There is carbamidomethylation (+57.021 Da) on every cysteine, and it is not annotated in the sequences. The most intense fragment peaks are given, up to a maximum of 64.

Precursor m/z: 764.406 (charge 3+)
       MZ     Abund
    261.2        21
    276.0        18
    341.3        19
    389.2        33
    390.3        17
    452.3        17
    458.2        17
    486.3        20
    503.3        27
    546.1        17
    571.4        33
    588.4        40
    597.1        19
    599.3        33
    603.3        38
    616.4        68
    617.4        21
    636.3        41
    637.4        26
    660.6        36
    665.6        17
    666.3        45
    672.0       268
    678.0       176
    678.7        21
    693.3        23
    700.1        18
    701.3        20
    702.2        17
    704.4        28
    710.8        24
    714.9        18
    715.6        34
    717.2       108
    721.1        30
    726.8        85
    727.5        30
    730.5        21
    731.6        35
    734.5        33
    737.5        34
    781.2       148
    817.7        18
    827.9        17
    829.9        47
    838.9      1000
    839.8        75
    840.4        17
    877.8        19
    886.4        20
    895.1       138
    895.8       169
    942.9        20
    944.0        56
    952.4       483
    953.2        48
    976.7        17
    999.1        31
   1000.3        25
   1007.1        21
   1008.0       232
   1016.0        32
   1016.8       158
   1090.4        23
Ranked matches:
1. IFQNLN[Deamidated]GALDEVVLKFENAR (very weak)
2. IFQNLNGALDEVVLKFEN[Deamidated]AR (very weak)
The site of the modification is ambiguous.
Explained peaks, taking the likeliest candidate:
b2	261.2
b3	389.2
b4-NH3	486.3
b4	503.3
b5-NH3	599.3
b5	616.4
b5 isotope	617.4
y5	636.3
y11²⁺	660.6
y18³⁺	678.0
y12²⁺	717.2
y19³⁺	726.8
y14²⁺	781.2
y15²⁺	838.9
y16²⁺	895.1
y17²⁺	952.4
y18²⁺	1016.0

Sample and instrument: Organism(s): Gallus gallus. Sample conditions: strain: Lohmann Tradition laying hens; material: egg vitelline membrane; time: 28 days storage; treatment: storage at 4 °C. Protease used: trypsin. Source instrument: LTQ Orbitrap Velos. Expect fragment mass errors of up to 0.5 m/z.